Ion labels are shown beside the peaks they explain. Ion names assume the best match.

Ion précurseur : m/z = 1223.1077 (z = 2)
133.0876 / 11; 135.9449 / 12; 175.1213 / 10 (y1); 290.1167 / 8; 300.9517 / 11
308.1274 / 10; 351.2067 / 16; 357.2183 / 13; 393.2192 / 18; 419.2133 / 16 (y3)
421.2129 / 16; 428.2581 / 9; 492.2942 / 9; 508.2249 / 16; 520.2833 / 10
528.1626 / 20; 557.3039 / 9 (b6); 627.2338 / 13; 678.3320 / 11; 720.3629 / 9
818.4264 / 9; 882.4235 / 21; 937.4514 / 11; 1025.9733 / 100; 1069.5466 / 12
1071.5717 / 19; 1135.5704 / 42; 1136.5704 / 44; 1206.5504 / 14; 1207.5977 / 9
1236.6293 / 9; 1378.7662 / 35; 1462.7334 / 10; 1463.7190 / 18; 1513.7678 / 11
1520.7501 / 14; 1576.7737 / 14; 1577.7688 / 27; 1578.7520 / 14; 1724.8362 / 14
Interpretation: TTAPSVVVFTANFGDDYQLPM(+15.99)R (weak)
Observed mass: 2444.201 Da

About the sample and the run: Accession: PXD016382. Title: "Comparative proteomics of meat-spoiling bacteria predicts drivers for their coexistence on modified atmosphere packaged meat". Recorded for this sample: material: bacterial cells; medium: meat simulation medium; time: exponential growth phase. The digesting enzyme was trypsin. Acquisition details: instrument Q Exactive HF-X, fragmentation HCD.